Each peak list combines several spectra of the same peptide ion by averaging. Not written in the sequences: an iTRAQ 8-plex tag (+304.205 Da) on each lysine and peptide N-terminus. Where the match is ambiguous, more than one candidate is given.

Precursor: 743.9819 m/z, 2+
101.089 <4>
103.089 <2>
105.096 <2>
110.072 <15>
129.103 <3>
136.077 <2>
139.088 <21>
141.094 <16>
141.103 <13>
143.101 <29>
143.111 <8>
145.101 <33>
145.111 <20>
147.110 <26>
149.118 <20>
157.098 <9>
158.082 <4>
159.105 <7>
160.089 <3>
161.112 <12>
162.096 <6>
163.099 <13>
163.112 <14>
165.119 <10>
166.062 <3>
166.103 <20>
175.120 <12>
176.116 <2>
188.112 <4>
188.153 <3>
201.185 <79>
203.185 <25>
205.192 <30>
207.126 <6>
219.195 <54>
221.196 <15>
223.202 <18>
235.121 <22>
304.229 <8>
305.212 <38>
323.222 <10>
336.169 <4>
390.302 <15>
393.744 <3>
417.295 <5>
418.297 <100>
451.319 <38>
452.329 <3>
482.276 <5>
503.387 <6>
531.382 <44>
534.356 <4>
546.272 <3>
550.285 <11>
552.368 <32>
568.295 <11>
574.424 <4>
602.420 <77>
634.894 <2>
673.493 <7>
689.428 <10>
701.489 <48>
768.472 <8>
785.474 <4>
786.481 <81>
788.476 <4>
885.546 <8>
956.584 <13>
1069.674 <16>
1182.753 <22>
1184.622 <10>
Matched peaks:
| m/z | ion |
|---|---|
| 451.32 | y1 |
| 552.37 | y2 |
| 689.43 | y3 |
| 786.48 | y4 |
| 393.74 | y4++ |
| 885.55 | y5 |
| 956.58 | y6 |
| 1069.67 | y7 |
| 418.30 | b1 |
| 531.38 | b2 |
| 602.42 | b3 |
| 701.49 | b4 |
| 534.36 | y2-H2O |
| 768.47 | y4-H2O |
| 390.30 | a1 |
| 503.39 | a2 |
| 574.42 | a3 |
| 673.49 | a4 |
| 207.13 | int. PH-CO |
| 235.12 | int. PH |
| 336.17 | int. PHT |
| 110.07 | Imm-H |
| 305.21 | tag ion |
| 452.33 | y1 13C |
Peptide call: LIAVPHTK [confident]
PTMs: only the fixed ones
Elemental formula: C55[13C]14H119N17[15N]2O16
Calculated monoisotopic mass: 1485.9493 Da
Share of listed intensity explained: 49%
Cleavages seen: 7 of 7
Order not fixed by the main ion series: none

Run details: Material from Escherichia coli was analysed. Fragmentation by HCD.